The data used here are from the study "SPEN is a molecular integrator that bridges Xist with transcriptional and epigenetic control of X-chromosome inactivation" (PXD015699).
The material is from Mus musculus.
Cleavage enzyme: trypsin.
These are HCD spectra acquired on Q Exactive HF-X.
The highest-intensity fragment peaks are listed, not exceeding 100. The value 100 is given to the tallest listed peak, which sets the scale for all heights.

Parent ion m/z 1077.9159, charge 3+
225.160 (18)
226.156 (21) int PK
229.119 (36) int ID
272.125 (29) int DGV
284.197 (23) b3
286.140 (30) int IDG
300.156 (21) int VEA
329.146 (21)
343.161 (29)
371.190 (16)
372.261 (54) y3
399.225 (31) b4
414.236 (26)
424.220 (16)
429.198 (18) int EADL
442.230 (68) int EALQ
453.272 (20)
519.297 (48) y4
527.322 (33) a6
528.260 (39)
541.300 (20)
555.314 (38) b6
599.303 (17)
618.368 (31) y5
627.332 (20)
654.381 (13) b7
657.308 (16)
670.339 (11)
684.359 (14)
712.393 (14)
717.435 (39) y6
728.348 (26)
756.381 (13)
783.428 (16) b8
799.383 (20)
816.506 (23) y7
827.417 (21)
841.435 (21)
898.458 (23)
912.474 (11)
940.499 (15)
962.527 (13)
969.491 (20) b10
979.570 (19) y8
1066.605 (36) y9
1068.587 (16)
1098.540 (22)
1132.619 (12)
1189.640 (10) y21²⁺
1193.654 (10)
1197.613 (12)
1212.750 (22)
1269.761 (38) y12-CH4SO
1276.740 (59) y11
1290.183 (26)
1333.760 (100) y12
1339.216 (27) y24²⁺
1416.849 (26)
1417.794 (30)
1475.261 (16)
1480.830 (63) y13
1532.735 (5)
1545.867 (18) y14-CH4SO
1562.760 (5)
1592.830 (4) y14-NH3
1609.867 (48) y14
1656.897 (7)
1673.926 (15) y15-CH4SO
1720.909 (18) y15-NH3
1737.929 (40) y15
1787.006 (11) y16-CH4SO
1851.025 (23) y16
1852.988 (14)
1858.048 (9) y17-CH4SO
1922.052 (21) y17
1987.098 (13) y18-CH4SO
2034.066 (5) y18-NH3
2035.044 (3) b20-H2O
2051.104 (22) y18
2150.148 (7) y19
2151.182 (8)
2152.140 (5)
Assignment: GLIDGVVEADLVEALQEFGPISYVVVM[Oxidation]PKK
Confidence in the match: 0.99
Modified residues: oxidation on M27 | Formula: C148H239N33O45S | Calculated mass: 3230.7149 Da | Bond coverage: 23 of 29 | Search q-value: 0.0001 | Protein match: Heterogeneous nuclear ribonucleoprotein L (Hnrnpl, Q8R081) | Protein's organism: Mus musculus | Order taken from the database: G1-I3, G5-V6, P20-I21, P28-K30